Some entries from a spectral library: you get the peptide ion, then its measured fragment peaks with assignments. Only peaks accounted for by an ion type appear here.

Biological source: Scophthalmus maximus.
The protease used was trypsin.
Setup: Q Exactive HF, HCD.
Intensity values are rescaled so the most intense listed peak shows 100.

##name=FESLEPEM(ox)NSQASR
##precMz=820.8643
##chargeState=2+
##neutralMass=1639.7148
Mass	INTENSITY (%)	assignment
120.081	14	imm(F)
173.128	8	internal SL-28
175.119	3	y1
201.123	10	internal SL
249.123	13	a2
259.110	2	b2-18
262.151	3	y2
277.118	23	b2
312.154	6	internal ESL-18
330.166	9	internal ESL
333.188	4	y3
346.140	14	b3-18
364.150	20	b3
374.137	1	internal PEM(ox)
449.241	5	a4
459.221	13	b4-18
461.247	2	y4
477.235	5	b4
486.234	3	y9-64^2+
509.228	2	y9-18^2+
518.229	31	y9^2+
548.278	3	y5
578.281	4	a5
582.750	2	y10^2+
588.261	4	b5-18
606.276	6	b5
662.321	6	y6
673.806	1	y12-18^2+
674.308	1	y12-18^2+ isotope
745.358	2	y7-64
809.357	4	y7
811.862	2	precursor-18^2+
812.366	2	precursor-18^2+ isotope
938.403	3	y8
971.453	45	y9-64
1017.446	2	y9-18
1018.434	3	y9-17
1035.452	100	y9
1100.496	8	y10-64
1146.480	2	y10-18
1147.485	2	y10-18 isotope
1164.495	18	y10
1277.573	3	y11
1364.607	8	y12
$$$$
Confidence: very strong, 99%

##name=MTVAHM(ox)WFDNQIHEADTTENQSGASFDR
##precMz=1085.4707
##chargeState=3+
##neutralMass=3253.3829
Mass	INTENSITY (%)	assignment
110.071	58	imm(H)
175.119	33	y1
233.095	17	b2
314.153	27	b3-18
512.262	19	a5
524.249	15	y4
540.260	35	b5
652.306	17	y6
687.295	17	b6
689.290	19	b11^2+
739.341	35	y7
814.364	34	b13^2+
878.891	40	b14^2+
882.878	69	y16^2+
930.398	17	y17-18^2+
939.427	21	y17^2+
971.924	22	b16^2+
972.419	39	b16^2+ isotope
981.439	25	y9
1060.470	38	y19^2+
1064.142	100	precursor-64^3+
1079.479	35	precursor-18^3+
1079.803	91	precursor-17^3+
1110.467	17	y10
1135.472	19	b9
1137.480	21	b19^2+
1191.512	16	y21^2+
1211.528	27	y11
1284.554	30	y22^2+
1312.572	32	y12
1377.584	17	b11
1426.622	32	y24^2+
1427.589	73	y13
1490.658	27	b12
1498.624	60	y14
1627.690	29	b13
1764.736	36	y16
$$$$
Confidence: very strong, 99%

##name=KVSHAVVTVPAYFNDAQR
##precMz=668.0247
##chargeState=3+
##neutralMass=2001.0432
Mass	INTENSITY (%)	assignment
110.072	4	imm(H)
120.081	7	imm(F)
136.076	16	imm(Y)
141.102	18	internal PA-28
169.097	29	internal PA
173.129	4	internal VT-28
175.120	8	y1
201.123	3	internal VT
311.687	8	b6^2+
332.161	11	internal PAY
361.223	5	b7^2+
374.213	12	y3
395.206	3	internal VSHA
402.740	34	b8-18^2+
411.746	24	b8^2+
452.275	19	b9-18^2+
457.214	3	y7^2+
461.281	13	b9^2+
479.229	3	internal PAYF
489.240	7	y4
523.297	4	b5
541.257	75	y9^2+
545.323	3	b11^2+
603.285	25	y5
622.365	13	b6
708.295	3	internal PAYFND
721.433	11	b7
750.354	41	y6
794.487	3	a8
804.474	25	b8-18
822.483	25	b8
893.562	6	a9
903.542	19	b9-18
913.417	47	y7
921.553	47	b9
984.454	29	y8
1064.483	4	y9-17
1081.505	100	y9
1089.636	5	b11
$$$$
Confidence: very strong, 99%

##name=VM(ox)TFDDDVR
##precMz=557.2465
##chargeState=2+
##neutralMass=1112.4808
Mass	INTENSITY (%)	assignment
120.081	15	imm(F)
175.119	28	y1
247.110	26	b2
274.187	57	y2
348.160	8	b3
498.710	12	y8-18^2+
504.250	10	y4
619.272	18	y5
766.343	34	y6
849.376	13	y7-18
867.385	100	y7
$$$$
Confidence: very strong, 99%